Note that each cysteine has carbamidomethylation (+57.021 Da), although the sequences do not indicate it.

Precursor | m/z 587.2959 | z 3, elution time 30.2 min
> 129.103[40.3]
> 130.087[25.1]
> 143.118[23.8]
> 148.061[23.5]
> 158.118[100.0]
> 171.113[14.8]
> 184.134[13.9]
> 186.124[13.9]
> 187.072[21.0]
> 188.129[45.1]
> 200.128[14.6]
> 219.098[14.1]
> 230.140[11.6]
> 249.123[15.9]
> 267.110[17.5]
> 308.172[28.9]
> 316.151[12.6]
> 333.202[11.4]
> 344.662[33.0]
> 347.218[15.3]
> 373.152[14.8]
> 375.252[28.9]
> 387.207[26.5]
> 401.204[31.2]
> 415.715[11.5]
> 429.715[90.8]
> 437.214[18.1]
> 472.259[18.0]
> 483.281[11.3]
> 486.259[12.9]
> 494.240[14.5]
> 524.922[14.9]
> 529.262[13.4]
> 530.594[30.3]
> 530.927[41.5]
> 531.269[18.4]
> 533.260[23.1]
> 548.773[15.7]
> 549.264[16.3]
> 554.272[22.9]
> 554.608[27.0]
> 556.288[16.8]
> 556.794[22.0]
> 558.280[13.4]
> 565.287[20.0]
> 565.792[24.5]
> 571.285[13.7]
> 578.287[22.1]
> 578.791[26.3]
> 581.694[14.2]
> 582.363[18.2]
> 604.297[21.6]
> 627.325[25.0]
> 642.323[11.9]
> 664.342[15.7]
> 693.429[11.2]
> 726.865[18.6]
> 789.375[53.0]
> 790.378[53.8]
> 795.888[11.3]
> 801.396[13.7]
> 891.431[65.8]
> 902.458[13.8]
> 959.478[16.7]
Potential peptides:
1. VAHEINHGIGQAGKEAE (99%)
Elemental formula: C74H118N24O26
Calculated mass: 1758.8649 Da
Mass error: +0.5 ppm
Backbone bonds with an ion: 12 of 16
Protein match: Suprabasin (SBSN, Q6UWP8)
Taxon: Homo sapiens
Measured neutral mass: 1758.866 Da
Order not shown by the fragments: I5-N6, G10-Q11, G13-E15
Labelled peaks:
> 129.103[40.3] "?"
> 130.087[25.1] "?"
> 143.118[23.8] "a2"
> 148.061[23.5] "y1"
> 158.118[100.0] "?"
> 171.113[14.8] "b2"
> 184.134[13.9] "?"
> 186.124[13.9] "?"
> 187.072[21.0] "?"
> 188.129[45.1] "?"
> 200.128[14.6] "?"
> 219.098[14.1] "y2"
> 230.140[11.6] "?"
> 249.123[15.9] "?"
> 267.110[17.5] "?"
> 308.172[28.9] "b3"
> 316.151[12.6] "?"
> 333.202[11.4] "?"
> 344.662[33.0] "?"
> 347.218[15.3] "?"
> 373.152[14.8] "?"
> 375.252[28.9] "?"
> 387.207[26.5] "?"
> 401.204[31.2] "b7++"
> 415.715[11.5] "?"
> 429.715[90.8] "b8++"
> 437.214[18.1] "b4"
> 472.259[18.0] "?"
> 483.281[11.3] "?"
> 486.259[12.9] "b9++"
> 494.240[14.5] "internal HEIN"
> 524.922[14.9] "?"
> 529.262[13.4] "?"
> 530.594[30.3] "y15+++"
> 530.927[41.5] "y15+++ iso1"
> 531.269[18.4] "?"
> 533.260[23.1] "y5"
> 548.773[15.7] "y11++"
> 549.264[16.3] "?"
> 554.272[22.9] "y16+++"
> 554.608[27.0] "y16+++ iso1"
> 556.288[16.8] "?"
> 556.794[22.0] "?"
> 558.280[13.4] "?"
> 565.287[20.0] "?"
> 565.792[24.5] "?"
> 571.285[13.7] "?"
> 578.287[22.1] "?"
> 578.791[26.3] "b11++"
> 581.694[14.2] "?"
> 582.363[18.2] "?"
> 604.297[21.6] "y6"
> 627.325[25.0] "?"
> 642.323[11.9] "?"
> 664.342[15.7] "b6"
> 693.429[11.2] "?"
> 726.865[18.6] "y14++"
> 789.375[53.0] "y8"
> 790.378[53.8] "y8 iso1"
> 795.888[11.3] "?"
> 801.396[13.7] "b7"
> 891.431[65.8] "?"
> 902.458[13.8] "y9"
> 959.478[16.7] "y10"

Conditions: Sample source (organism): Homo sapiens. Sample conditions: run type: fraction series; strain: HEK293; material: cells; dose: 250 µg peptide; fraction: 04. Peptide fragmentation: HCD.